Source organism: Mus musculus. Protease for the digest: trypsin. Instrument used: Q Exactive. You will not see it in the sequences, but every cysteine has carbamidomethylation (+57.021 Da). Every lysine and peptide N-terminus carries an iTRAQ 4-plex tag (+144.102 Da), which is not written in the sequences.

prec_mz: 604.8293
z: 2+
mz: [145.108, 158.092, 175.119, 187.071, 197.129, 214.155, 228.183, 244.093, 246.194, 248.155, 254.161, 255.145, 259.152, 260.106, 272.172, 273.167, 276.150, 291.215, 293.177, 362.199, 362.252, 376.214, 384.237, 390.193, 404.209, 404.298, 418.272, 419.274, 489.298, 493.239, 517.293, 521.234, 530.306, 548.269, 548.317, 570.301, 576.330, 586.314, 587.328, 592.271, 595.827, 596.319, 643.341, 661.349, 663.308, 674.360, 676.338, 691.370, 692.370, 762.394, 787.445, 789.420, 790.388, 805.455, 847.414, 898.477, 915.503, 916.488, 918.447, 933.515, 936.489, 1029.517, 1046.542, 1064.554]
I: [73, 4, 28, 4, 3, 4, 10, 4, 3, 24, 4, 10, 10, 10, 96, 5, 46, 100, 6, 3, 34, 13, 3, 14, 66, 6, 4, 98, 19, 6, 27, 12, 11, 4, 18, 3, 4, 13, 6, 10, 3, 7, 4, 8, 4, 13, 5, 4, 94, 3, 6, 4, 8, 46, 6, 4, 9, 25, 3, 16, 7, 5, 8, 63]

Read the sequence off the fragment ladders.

A neutral mass of 1207.644 Da follows from the precursor at m/z 604.8293 with charge 2+.

y ladder from the C-terminus, baseline water + proton = 19.018:
y1 291.215: +272.197 = K(+144.10)
y2 362.252: +71.037 = A
y3 419.274: +57.022 = G
y4 548.317: +129.043 = E
y6 692.370: +144.053 = possibly G + S
y7 805.455: +113.085 = L/I
y8 933.515: +128.060 = Q
Step from the final y ion to the whole peptide (MH+): 275.14 = M with the terminal +144.10

b ions: N-terminus first, starting mass one proton (1.007):
b1 276.150: +275.143 = M with the terminal +144.10
b2 404.209: +128.059 = Q
b3 517.293: +113.084 = L/I
b5 661.349: +144.056 = possibly G + S
b6 790.388: +129.039 = E
b7 847.414: +57.026 = G
b8 918.447: +71.033 = A
Subtracting water and the last b ion from MH+: 272.19 = K(+144.10)

So far the sequence reads MQL<gap 144.056>EGAK, with masses in place of the unread parts. L is written for L/I.

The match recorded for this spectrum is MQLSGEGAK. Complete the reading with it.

SG weighs 144.053, for the gap of 144.056.
Total: 1207.647 Da calculated, 1207.644 Da from the precursor.

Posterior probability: 99%
Annotation:
y1+	291.215
y2+	362.252
y3+	419.274
y4+	548.317
y6+	692.370
y7+	805.455
y8+	933.515
b1+	276.150
b2+	404.209
b3+	517.293
b5+	661.349
b6+	790.388
b7+	847.414
b8+	918.447
y4-H2O+	530.306
y5-H2O+	587.328
y6-H2O+	674.360
y7-H2O+	787.445
y8-H2O+	915.503
y8-NH3+	916.488
b4-H2O+	586.314
b5-H2O+	643.341
a1+	248.155
a2+	376.214
a3+	489.298
a6+	762.394
p-H2O++	595.827
p-NH3++	596.319
int. GE	187.071
int. GEG	244.093
cleaved tag	145.108